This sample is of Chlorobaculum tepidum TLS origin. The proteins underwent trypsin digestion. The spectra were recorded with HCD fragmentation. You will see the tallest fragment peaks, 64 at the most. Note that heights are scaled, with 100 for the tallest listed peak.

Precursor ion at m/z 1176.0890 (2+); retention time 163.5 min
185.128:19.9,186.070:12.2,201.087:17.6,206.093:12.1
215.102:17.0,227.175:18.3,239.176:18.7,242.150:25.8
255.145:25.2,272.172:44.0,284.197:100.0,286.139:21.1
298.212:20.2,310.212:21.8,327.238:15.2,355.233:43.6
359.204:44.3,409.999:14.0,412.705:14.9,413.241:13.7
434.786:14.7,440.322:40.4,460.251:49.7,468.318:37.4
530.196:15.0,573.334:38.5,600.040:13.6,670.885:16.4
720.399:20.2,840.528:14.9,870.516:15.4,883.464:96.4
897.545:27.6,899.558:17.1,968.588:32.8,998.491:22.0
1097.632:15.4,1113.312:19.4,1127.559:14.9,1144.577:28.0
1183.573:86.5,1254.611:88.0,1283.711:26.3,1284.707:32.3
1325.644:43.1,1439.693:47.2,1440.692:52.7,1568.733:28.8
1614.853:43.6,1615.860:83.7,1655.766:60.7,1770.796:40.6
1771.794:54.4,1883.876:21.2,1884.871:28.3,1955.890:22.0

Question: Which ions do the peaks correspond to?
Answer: b_3 = 284.197 | y_7 = 883.464 | y_11 = 1254.611 | y_10 = 1183.573 | y_15 = 1655.766 | y_16 isotope = 1771.794 | y_13 isotope = 1440.692 | y_4 = 460.251 | y_13 = 1439.693 | y_3 = 359.204 | y_2 = 272.172 | y_12 = 1325.644 | y_16 = 1770.796 | a_5 = 440.322 | y_5 = 573.334 | b_5 = 468.318 | y_14 = 1568.733 | y_17 isotope = 1884.871 | y_2-NH3 = 255.145 | y_8 = 998.491 | y_17 = 1883.876 | TSP internal = 286.139 | LLA internal = 298.212 | y_6 = 720.399 | LA internal = 185.128 | IL internal = 227.175 | LALD internal = 413.241

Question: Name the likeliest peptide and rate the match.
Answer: GILLALDSENAAGQDYFITSPR (prob. 90%)

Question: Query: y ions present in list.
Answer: y2, y3, y4, y5, y6, y7, y8, y10, y11, y12, y13, y14, y15, y16 and y17.